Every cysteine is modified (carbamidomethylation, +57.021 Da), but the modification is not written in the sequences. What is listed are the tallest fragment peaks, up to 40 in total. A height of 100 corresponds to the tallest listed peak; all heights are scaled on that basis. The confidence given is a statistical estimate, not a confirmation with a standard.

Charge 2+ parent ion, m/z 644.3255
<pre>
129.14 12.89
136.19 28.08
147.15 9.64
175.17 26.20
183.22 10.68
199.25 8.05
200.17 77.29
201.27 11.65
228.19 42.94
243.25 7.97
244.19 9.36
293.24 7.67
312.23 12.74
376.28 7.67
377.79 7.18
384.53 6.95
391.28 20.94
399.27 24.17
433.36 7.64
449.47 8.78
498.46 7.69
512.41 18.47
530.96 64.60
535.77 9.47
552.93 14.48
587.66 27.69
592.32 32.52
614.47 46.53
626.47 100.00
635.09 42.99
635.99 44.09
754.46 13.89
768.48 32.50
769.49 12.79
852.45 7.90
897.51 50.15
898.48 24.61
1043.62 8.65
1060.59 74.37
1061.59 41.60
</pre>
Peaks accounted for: 175.17 is y1, 312.23 is y2, 399.27 is y3, 512.41 is y4, 768.48 is y6, 897.51 is y7, 449.47 is y7^2+, 1060.59 is y8, 530.96 is y8^2+, 587.66 is y9^2+, 228.19 is b2, 391.28 is b3, 1043.62 is y8-NH3, 200.17 is a2, 635.09 is parent-H2O^2+, 136.19 is imm Y, 769.49 is y6 isotope, 898.48 is y7 isotope, 1061.59 is y8 isotope
Likeliest peptide: NLYEQQLSHR [99%]
Mods: none
Molecular formula: C55H86N18O18
Theoretical neutral mass: 1286.6367 Da
Error: -0.2 ppm
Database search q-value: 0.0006

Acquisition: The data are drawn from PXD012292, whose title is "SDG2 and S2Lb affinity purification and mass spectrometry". The biological source of the sample is Arabidopsis thaliana. Sample conditions: material: seedlings; time: 10 days old. Proteins were subjected to digestion with trypsin. Acquired on Orbitrap Fusion. Expect fragment mass errors of up to 0.5 m/z.